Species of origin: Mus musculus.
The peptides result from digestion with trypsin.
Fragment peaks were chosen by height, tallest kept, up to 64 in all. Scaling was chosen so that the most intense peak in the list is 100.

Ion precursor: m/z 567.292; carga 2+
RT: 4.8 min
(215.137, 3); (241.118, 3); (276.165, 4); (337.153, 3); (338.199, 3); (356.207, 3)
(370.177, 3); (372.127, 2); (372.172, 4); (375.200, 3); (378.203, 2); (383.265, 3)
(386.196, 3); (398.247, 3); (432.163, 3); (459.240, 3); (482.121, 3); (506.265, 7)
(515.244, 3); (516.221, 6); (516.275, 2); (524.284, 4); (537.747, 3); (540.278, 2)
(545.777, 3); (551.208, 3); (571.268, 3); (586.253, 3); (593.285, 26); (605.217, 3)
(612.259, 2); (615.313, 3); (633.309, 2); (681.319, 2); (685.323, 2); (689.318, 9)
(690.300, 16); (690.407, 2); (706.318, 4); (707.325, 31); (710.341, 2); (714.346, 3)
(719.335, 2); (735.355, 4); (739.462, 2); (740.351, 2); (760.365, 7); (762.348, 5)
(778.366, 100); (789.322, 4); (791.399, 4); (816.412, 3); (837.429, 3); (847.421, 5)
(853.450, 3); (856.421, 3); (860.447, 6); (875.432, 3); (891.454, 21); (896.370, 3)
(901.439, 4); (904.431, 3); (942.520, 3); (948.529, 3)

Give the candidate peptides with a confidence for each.
ELLANSETTR (confident)

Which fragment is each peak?
215.137 a2
276.165 y2
506.265 y4
593.285 y5
689.318 y6-H2O
690.300 y6-NH3
707.325 y6
740.351 b7-NH3
760.365 y7-H2O
778.366 y7
891.454 y8

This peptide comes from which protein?
Interferon-inducible GTPase 5 (Irgc, Q8C262), residues 43 to 52.

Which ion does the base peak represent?
The m/z 778.366 peak is y7, meaning the last 7 residues (ANSETTR), charge 1+.